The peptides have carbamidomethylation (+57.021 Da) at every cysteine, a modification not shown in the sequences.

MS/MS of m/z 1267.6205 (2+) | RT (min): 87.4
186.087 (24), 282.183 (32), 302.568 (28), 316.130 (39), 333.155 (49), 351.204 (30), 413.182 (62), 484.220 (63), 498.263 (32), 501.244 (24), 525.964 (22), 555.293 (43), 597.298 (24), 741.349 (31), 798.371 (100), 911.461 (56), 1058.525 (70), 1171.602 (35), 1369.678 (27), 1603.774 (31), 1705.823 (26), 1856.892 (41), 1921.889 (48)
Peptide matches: {"QGFPAITDTGIM(+15.99)DIFLGGEGFGFK": "high"}
Precursor mass error: +2.6 ppm | Protein match: Uncharacterized protein (ASPBRDRAFT_119451, A0A1L9USW0) | Taxon: Aspergillus brasiliensis | Precursor neutral mass: 2533.226 Da
Explained peaks:
| m/z | ion |
|---|---|
| 186.087 | b2 |
| 316.130 | b3-NH3 |
| 333.155 | b3 |
| 351.204 | y3 |
| 413.182 | b4-NH3 |
| 484.220 | b5-NH3 |
| 498.263 | y4 |
| 501.244 | b5 |
| 555.293 | y5 |
| 597.298 | b6-NH3 |
| 741.349 | y7 |
| 798.371 | y8 |
| 911.461 | y9 |
| 1058.525 | y10 |
| 1171.602 | y11 |
| 1369.678 | y13-CH4SO |
| 1603.774 | y15 |
| 1856.892 | y18-CH4SO |

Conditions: The sample under study is from Aspergillus brasiliensis CBS 101740. The sample: strain: CBS 101740; material: conidia; treatment: pulsed light; dose: 1.24 J/cm2. The proteins had been digested by trypsin. Instrument | Q Exactive HF.